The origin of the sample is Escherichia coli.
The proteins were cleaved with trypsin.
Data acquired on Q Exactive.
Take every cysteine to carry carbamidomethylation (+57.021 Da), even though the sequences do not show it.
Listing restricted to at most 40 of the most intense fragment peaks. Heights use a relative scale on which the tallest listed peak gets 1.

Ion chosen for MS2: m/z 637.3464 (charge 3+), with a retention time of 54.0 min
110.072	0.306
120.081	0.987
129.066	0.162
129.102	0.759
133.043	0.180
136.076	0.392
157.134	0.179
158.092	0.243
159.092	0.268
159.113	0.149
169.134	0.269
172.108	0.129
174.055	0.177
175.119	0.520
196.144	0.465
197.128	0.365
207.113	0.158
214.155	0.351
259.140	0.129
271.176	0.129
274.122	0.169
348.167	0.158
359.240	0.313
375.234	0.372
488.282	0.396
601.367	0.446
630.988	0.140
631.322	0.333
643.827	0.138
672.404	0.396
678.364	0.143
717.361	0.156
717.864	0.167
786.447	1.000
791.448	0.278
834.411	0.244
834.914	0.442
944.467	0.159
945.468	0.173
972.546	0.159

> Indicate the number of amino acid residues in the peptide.
Number of residues: 16.

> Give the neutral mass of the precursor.
1909.017 Da, calculated as (m/z − 1.00728) × 3.

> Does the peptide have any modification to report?
Yes, it bears oxidation on M7.

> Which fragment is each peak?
{"175.119": "y1 +R", "359.240": "y3 +AI", "488.282": "y4 +E", "601.367": "y5 +L", "672.404": "y6 +A", "786.447": "y7 +N", "972.546": "y9 +SV", "678.364": "b5", "791.448": "b6 +L", "158.092": "y1-NH3", "271.176": "y2-NH3", "274.122": "int LC", "133.043": "C(cam) immonium", "136.076": "Y immonium"}

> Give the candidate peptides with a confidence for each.
1. KLYLCLM(ox)SVNALEAIR (99%)